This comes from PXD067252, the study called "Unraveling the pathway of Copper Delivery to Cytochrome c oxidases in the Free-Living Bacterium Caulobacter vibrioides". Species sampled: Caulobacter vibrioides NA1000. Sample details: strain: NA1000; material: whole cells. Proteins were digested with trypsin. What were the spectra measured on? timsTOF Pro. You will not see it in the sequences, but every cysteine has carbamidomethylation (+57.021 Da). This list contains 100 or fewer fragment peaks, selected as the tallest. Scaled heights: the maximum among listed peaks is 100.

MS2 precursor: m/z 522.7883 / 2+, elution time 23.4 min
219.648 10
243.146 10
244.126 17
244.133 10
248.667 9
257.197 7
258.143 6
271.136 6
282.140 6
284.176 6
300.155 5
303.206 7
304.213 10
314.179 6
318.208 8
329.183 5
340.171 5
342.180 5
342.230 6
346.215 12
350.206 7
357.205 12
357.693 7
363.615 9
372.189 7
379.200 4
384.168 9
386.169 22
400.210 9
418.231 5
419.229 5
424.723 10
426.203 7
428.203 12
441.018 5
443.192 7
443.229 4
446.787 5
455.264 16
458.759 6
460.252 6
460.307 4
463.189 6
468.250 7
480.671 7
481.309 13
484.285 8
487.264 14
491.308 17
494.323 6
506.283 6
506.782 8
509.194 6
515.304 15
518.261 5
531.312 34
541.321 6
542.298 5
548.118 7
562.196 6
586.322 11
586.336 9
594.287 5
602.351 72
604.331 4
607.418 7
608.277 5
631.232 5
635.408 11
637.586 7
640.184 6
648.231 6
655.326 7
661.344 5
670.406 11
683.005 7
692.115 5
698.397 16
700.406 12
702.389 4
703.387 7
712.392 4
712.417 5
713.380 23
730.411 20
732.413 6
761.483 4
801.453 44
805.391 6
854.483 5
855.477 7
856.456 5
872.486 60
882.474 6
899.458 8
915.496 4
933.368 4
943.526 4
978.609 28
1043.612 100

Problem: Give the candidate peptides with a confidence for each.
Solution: TAAAQALDGVK
Confidence: almost certain

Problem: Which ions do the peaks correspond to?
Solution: y3 303.206, y4 418.231, y5 531.312, y6 602.351, y7 730.411, y8 801.453, y9 872.486, y10 943.526, b3 244.126, b5 443.229, y7-H2O 712.392, y7-NH3 713.380, y9-H2O 854.483, b5-NH3 426.203, internal ALD 300.155, internal AAAQ 342.180

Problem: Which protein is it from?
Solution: Uncharacterized protein (CCNA_03460, A0A0H3CF02), residues 2 to 12.

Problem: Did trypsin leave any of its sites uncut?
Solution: Count: 0.